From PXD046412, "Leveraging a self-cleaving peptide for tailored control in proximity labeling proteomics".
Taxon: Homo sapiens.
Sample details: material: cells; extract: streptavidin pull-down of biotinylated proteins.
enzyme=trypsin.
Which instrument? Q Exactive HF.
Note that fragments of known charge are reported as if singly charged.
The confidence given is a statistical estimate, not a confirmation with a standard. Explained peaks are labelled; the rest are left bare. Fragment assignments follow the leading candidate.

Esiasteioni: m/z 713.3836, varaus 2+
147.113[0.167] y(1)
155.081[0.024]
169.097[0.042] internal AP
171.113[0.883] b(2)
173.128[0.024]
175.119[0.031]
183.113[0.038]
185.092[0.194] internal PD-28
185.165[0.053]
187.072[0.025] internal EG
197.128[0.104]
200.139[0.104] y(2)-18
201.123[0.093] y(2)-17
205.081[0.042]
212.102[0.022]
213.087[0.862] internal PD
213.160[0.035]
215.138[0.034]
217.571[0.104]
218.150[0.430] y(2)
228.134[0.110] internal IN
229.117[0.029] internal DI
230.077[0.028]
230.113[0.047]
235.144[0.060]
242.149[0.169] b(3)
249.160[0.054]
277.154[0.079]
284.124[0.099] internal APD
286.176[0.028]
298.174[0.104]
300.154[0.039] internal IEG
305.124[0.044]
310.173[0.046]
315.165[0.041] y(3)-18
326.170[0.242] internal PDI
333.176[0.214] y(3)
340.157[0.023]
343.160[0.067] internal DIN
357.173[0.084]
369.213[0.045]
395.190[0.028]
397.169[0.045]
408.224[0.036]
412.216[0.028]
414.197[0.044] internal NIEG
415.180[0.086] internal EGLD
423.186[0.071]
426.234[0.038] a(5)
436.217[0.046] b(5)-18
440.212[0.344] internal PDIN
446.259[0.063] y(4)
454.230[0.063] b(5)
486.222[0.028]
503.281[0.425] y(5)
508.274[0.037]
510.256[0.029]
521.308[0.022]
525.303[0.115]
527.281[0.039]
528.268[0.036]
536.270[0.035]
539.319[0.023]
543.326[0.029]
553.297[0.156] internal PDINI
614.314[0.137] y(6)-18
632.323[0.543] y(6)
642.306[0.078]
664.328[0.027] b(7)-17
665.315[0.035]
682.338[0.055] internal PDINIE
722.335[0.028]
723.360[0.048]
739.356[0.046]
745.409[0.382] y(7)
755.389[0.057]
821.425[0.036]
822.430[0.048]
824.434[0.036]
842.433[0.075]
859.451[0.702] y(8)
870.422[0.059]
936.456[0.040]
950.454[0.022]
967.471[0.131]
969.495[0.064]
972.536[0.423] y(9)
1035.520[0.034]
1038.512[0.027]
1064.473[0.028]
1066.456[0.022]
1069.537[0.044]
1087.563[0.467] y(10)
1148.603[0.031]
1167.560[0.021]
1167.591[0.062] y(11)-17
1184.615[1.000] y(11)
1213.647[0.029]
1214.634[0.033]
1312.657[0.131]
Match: LGAPDINIEGLDAK, 99%
Mods: none | Theoretical neutral mass: 1424.7511 Da | Matched intensity: 75% | Cleavages seen: 12 of 13 | Protein: Neuroblast differentiation-associated protein AHNAK (AHNAK, Q09666) | Location: 5168-5181 | Termini: one end was not made by the enzyme | Stretches of unproven order: L1-G2